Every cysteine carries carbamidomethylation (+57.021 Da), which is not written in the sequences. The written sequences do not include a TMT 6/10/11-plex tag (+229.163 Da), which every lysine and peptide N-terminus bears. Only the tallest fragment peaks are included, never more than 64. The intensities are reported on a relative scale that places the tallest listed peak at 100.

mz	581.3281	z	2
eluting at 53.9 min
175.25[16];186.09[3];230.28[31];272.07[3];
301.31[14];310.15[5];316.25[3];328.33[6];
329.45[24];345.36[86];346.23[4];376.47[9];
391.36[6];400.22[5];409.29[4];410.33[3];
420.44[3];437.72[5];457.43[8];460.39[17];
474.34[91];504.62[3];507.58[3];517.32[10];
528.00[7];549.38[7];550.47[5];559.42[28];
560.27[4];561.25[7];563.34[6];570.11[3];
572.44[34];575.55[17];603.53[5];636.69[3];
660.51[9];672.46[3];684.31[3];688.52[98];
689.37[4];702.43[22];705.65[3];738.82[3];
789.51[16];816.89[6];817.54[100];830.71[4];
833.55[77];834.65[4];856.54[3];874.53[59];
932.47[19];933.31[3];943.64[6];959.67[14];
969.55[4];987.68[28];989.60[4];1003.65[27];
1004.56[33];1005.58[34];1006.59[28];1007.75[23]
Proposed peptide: VMVEEGLR
Conf.: 99%
Formula: C47[13C]4H89N12[15N]O15S | Calculated monoisotopic mass: 1160.6426 Da | Precursor mass error: -0.8 ppm | Source protein: Phosphatidylserine lipase ABHD16A (Abhd16a, Q9Z1Q2) | Organism: Mus musculus | Measured neutral mass: 1160.642 Da | Residues the ladder does not order: none
Ion assignments:
175.25 → y(1)
301.31 → a(1)
328.33 → y(3)-NH3
329.45 → b(1)
345.36 → y(3)
457.43 → y(4)-NH3
460.39 → b(2)
474.34 → y(4)
559.42 → b(3)
560.27 → b(3) M+1
572.44 → p-H2O^2
603.53 → y(5)
660.51 → a(4)
688.52 → b(4)
689.37 → b(4) M+1
702.43 → y(6)
789.51 → a(5)
817.54 → b(5)
833.55 → y(7)
834.65 → y(7) M+1
856.54 → b(6)-H2O
874.53 → b(6)
959.67 → a(7)
969.55 → b(7)-H2O
987.68 → b(7)

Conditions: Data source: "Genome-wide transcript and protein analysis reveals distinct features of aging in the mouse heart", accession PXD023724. The sample comes from Mus musculus. Whole hearts lysed in SDS buffer, reduced/alkylated, methanol/chloroform precipitated, Lys-C/trypsin digested, TMT 10-plex labelled, basic reversed-phase fractionated into 24 fractions, LC-MS/MS on Orbitrap Fusion. Recorded for this sample: strain: Diversity Outbred; material: heart; mixed in run: 10 mice of ages 6, 12 and 18 months, both sexes. The peptides result from digestion with trypsin. Instrument: Orbitrap Fusion; fragmentation: CID. MS2 resolution: low (0.5 m/z tolerance).